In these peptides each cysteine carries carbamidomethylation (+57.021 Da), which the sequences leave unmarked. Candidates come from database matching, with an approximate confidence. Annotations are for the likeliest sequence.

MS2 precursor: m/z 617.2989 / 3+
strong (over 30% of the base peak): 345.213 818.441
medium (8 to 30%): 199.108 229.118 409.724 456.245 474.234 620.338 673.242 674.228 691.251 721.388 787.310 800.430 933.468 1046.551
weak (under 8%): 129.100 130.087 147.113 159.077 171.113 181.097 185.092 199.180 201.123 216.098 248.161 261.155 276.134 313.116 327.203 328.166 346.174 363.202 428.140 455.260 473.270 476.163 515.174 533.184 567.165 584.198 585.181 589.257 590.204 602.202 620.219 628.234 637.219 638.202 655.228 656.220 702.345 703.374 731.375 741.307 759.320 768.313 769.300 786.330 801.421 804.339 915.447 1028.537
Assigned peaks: 147.113 is y1+; 248.161 is y2+; 345.213 is y3+; 473.270 is y4+; 620.338 is y5+; 721.388 is y6+; 818.441 is y7+; 409.724 is y7++; 933.468 is y8+; 1046.551 is y9+; 159.077 is b2+; 476.163 is b5+; 590.204 is b6+; 691.251 is b7+; 804.339 is b8+; 130.087 is y1-NH3+; 327.203 is y3-H2O+; 455.260 is y4-H2O+; 456.245 is y4-NH3+; 703.374 is y6-H2O+; 800.430 is y7-H2O+; 801.421 is y7-NH3+; 1028.537 is y9-H2O+; 673.242 is b7-H2O+; 674.228 is b7-NH3+; 786.330 is b8-H2O+; 787.310 is b8-NH3+; 171.113 is internal PT-CO; 181.097 is internal PT-H2O; 199.108 is internal PT; 201.123 is internal LD-CO; 216.098 is internal NT; 229.118 is internal LD; 276.134 is internal FQ; 328.166 is internal PTF-H2O; 346.174 is internal PTF; 474.234 is internal PTFQ
Rank 1: ASSDDNTILDPTFQPTK (99%)
PTMs: none
Formula: C79H124N20O31
Precursor error: +0.4 ppm
Protein match: 26S proteasome regulatory subunit RPN2 (SMACR_08623, A0A8S8ZDR2)
Position in protein: 163-179
Order not fixed by the main ion series: A1-S2, S3-D5

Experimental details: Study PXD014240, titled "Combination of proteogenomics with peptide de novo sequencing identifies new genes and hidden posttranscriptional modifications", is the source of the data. The specimen is from Sordaria macrospora. The sample was digested using trypsin.